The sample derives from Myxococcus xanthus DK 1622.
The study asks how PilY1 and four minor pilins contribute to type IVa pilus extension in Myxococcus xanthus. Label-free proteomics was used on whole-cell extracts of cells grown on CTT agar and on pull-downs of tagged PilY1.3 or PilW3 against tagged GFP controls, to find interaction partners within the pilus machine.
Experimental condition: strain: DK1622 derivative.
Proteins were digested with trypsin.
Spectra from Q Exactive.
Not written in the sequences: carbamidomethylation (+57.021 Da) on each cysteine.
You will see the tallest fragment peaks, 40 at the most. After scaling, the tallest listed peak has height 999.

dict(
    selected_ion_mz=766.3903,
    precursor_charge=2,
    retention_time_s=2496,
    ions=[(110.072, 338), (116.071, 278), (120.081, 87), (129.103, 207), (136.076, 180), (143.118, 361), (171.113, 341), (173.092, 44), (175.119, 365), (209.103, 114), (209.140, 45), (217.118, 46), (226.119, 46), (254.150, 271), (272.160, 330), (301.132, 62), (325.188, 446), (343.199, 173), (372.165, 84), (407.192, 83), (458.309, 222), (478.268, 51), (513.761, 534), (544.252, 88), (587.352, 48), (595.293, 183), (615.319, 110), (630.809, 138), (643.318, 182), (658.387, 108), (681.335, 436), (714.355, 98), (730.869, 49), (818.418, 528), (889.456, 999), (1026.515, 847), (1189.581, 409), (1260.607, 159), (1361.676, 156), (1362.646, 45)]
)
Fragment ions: 175.119 (y_1 +R), 458.309 (y_4 +GLL), 587.352 (y_5 +E), 658.387 (y_6 +A), 818.418 (y_7 +C), 889.456 (y_8 +A), 1026.515 (y_9 +H), 513.761 (y_9 2+), 1189.581 (y_10 +Y), 595.293 (y_10 2+), 1260.607 (y_11 +A), 630.809 (y_11 2+), 1361.676 (y_12 +T), 681.335 (y_12 2+), 730.869 (y_13 2+ +V), 171.113 (b_2 +AV), 272.160 (b_3 +T), 343.199 (b_4 +A), 643.318 (b_6 +YH), 714.355 (b_7 +A), 254.150 (b_3-H2O), 325.188 (b_4-H2O), 143.118 (a_2), 173.092 (int(TA)), 209.103 (int(HA)), 301.132 (int(YH)), 372.165 (int(AYH)), 110.072 (imm H), 136.076 (imm Y)
Possible peptides:
#1 AVTAYHACAEGLLR (confidence 99%)
Modifications: only the fixed ones
Elemental formula: C66H106N20O20S
Monoisotopic mass: 1530.7613 Da
Precursor mass error: +3.1 ppm
Share of listed intensity explained: 88%
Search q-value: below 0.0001
Protein match: Cyclic nucleotide-binding domain protein (MXAN_2521, Q1D9D3)
Protein's organism: Myxococcus xanthus
Observed mass: 1530.766 Da